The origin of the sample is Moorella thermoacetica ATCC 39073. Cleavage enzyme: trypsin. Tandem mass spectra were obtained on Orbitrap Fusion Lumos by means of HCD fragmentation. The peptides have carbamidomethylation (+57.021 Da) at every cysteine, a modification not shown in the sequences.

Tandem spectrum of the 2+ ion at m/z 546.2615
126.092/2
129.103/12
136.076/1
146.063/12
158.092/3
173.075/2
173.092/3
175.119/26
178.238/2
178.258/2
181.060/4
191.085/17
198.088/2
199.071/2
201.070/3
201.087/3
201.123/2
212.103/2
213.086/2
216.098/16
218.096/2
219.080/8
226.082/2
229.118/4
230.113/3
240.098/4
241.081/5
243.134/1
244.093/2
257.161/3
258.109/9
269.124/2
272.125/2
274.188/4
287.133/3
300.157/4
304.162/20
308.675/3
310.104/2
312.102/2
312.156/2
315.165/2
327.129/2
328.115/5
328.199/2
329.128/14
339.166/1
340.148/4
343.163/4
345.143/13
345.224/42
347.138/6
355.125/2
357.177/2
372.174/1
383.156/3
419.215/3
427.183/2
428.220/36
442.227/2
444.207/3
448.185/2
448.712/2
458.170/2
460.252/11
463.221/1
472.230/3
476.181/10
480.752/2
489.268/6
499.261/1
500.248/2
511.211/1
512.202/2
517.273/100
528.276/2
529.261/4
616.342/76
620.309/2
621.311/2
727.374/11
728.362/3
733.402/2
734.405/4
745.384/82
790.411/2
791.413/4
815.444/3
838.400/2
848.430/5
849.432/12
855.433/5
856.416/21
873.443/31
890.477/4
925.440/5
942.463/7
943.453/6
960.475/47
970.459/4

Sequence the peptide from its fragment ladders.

The precursor sits at m/z 546.2615 with charge 2+, so the neutral mass is 1090.508 Da.

From the C-terminus, the y series, with water plus one proton (19.018) as its origin:
y1 175.119: +156.101 = R
y2 274.188: +99.069 = V
y3 345.224: +71.036 = A
y4 460.252: +115.028 = D
y5 517.273: +57.021 = G
y6 616.342: +99.069 = V
y7 745.384: +129.042 = E
y8 873.443: +128.059 = Q
y9 960.475: +87.032 = S
Gap between the last y ion and the whole peptide (MH+): 131.04 = M

b ladder, read from the N-terminal end, beginning with a proton (1.007):
b2 219.080: +218.073 = a gap consistent with A + M(+15.99), or M + S
b3 347.138: +128.058 = Q
b4 476.181: +129.043 = E

The match is the peptide MSQEVGDAVR. Its calculated mass is 1090.508 Da.

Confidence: 0.99
Assigned peaks:
158.092  y1-NH3+
175.119  y1+
191.085  a2+
198.088  internal SQ-H2O
201.070  b2-H2O+
201.123  internal EV-CO
216.098  internal SQ
219.080  b2+
229.118  internal EV
230.113  internal QE-CO
240.098  internal QE-H2O
244.093  internal GDA
257.161  y2-NH3+
258.109  internal QE
272.125  internal VGD
274.188  y2+
308.675  y6++
327.129  internal SQE-H2O
328.199  y3-NH3+
329.128  b3-H2O+
339.166  internal QEV-H2O
343.163  internal VGDA
345.143  internal SQE
345.224  y3+
347.138  b3+
357.177  internal QEV
428.220  y8-H2O++
444.207  internal SQEV
448.185  a4+
458.170  b4-H2O+
460.252  y4+
472.230  y9-NH3++
476.181  b4+
499.261  y5-H2O+
500.248  y5-NH3+
517.273  y5+
616.342  y6+
727.374  y7-H2O+
728.362  y7-NH3+
745.384  y7+
855.433  y8-H2O+
856.416  y8-NH3+
873.443  y8+
942.463  y9-H2O+
943.453  y9-NH3+
960.475  y9+